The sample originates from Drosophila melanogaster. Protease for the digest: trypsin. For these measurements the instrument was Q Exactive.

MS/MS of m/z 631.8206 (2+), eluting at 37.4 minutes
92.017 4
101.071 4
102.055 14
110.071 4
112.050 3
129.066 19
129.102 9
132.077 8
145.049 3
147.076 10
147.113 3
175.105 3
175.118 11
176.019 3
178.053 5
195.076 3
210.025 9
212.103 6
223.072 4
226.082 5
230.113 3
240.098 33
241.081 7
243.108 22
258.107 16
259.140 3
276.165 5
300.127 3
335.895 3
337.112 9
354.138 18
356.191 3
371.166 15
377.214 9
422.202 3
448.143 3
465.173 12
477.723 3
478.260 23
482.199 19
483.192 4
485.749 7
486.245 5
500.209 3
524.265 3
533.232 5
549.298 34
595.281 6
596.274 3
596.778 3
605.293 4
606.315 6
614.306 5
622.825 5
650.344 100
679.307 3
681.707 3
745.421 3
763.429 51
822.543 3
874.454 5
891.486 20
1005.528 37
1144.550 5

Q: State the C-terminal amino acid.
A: Arginine, i.e. R.

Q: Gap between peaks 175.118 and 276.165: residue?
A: The match is threonine (T): gap 101.047, residue mass 101.048.

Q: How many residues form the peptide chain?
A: 11 residues in total.

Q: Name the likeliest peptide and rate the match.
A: EQNQLTATTTR, probability 0.99

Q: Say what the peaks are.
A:
| m/z | ion |
|---|---|
| 101.071 | imm. Q |
| 102.055 | a1 |
| 175.118 | y1 |
| 230.113 | a2 |
| 240.098 | b2-H2O |
| 241.081 | b2-NH3 |
| 243.108 | int(QN) |
| 258.107 | b2 |
| 259.140 | y2-NH3 |
| 276.165 | y2 |
| 354.138 | b3-H2O |
| 356.191 | int(NQL) |
| 371.166 | int(QNQ) |
| 377.214 | y3 |
| 478.260 | y4 |
| 482.199 | b4-H2O |
| 500.209 | b4 |
| 549.298 | y5 |
| 595.281 | b5-H2O |
| 650.344 | y6 |
| 745.421 | y7-H2O |
| 763.429 | y7 |
| 874.454 | y8-NH3 |
| 891.486 | y8 |
| 1005.528 | y9 |

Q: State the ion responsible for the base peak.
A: What appears at m/z 650.344 is y6, namely the last 6 residues (TATTTR), charge 1+.

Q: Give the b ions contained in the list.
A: b2 and b4.